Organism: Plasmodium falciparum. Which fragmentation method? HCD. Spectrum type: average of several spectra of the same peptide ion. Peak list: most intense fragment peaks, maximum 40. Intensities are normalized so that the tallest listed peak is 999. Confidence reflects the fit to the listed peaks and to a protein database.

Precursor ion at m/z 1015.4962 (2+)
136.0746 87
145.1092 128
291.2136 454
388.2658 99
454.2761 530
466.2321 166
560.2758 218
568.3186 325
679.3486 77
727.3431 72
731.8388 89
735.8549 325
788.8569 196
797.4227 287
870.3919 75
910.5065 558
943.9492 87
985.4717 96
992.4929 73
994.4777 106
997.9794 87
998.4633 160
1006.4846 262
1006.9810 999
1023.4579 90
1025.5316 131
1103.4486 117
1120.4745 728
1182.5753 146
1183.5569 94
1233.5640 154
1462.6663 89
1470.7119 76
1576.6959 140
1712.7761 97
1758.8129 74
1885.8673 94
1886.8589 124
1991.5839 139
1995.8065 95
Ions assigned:
m/z 291.21: y1 +K(+144.10)
m/z 454.28: y2 +Y
m/z 568.32: y3 +N
m/z 797.42: y5 +TQ
m/z 910.51: y6 +I
m/z 1025.53: y7 +D
m/z 1470.71: y10 +RC(+57.02)E
m/z 735.85: y10(2+)
m/z 560.28: b5
m/z 1120.47: b9
m/z 1233.56: b10 +I
m/z 1462.67: b12 +TQ
m/z 731.84: b12(2+)
m/z 1576.70: b13 +N
m/z 788.86: b13(2+)
m/z 870.39: b14(2+) +Y
m/z 679.35: y4-NH3
m/z 727.34: y10-NH3(2+)
m/z 1712.78: y13-NH3
m/z 1103.45: b9-NH3
m/z 1006.48: prec-H2O(2+)
m/z 1006.98: prec-NH3(2+)
m/z 136.07: immonium Y
m/z 145.11: tag ion
Top candidate: (+144.10)-GVGSDRC(+57.02)EDITQNYK(+144.10)
Estimated confidence: 0.99
Competing matches: none close
Theoretical neutral mass: 2028.9778 Da; Backbone bonds with an ion: 7 of 14; Order not shown by the fragments: G1-D5, R6-E8, T11-Q12